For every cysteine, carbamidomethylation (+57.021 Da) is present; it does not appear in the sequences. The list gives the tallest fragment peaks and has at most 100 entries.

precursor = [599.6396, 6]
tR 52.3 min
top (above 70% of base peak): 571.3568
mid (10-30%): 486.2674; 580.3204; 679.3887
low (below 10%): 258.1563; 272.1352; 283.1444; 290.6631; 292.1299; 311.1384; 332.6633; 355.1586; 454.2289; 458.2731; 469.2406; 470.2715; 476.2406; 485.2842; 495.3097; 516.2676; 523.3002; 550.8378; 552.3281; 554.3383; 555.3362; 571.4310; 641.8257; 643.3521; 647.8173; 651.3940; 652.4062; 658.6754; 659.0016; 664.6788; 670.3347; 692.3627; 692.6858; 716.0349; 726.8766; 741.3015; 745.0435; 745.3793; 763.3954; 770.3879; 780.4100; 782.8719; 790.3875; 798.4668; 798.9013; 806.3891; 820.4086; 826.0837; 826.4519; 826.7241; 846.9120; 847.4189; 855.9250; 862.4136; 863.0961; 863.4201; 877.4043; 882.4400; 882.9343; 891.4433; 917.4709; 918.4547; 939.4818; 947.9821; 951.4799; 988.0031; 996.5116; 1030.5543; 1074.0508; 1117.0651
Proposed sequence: RTPPAGVFYQGWSAT[Dehydrated]PIANGSLGHDIHHPRGDAK, 55%; else RTPPAGVFYQGWS[Dehydrated]ATPIANGSLGHDIHHPRGDAK, 30%
Neutral mass: 3591.794 Da
Marked peaks for the leading candidate: 258.1563 = b_2 | 283.1444 = int(FY-CO) | 290.6631 = b_6^2 | 292.1299 = int(YQ) | 311.1384 = int(FY) | 523.3002 = b_5 | 552.3281 = a_6 | 580.3204 = b_6 | 641.8257 = y_11^2 | 643.3521 = y_6 | 651.3940 = a_7 | 664.6788 = y_19^3 | 670.3347 = y_12^2 | 679.3887 = b_7 | 692.3627 = y_20^3 | 716.0349 = y_21^3 | 726.8766 = y_13^2 | 745.0435 = y_22^3 | 745.3793 = y_22^3+i | 770.3879 = y_14^2 | 780.4100 = y_7 | 790.3875 = y_15-NH3^2 | 798.4668 = a_8 | 798.9013 = y_15^2 | 826.0837 = y_24^3 | 826.4519 = b_8 | 846.9120 = y_16-H2O^2 | 847.4189 = y_16-NH3^2 | 855.9250 = y_16^2 | 882.4400 = y_17-H2O^2 | 882.9343 = y_17-NH3^2 | 891.4433 = y_17^2 | 917.4709 = y_8 | 947.9821 = y_18^2 | 988.0031 = y_19-NH3^2 | 996.5116 = y_19^2 | 1030.5543 = y_9 | 1117.0651 = y_22^2

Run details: Digestion was done with trypsin. The measurements used Q Exactive HF-X as the mass spectrometer and HCD for fragmentation.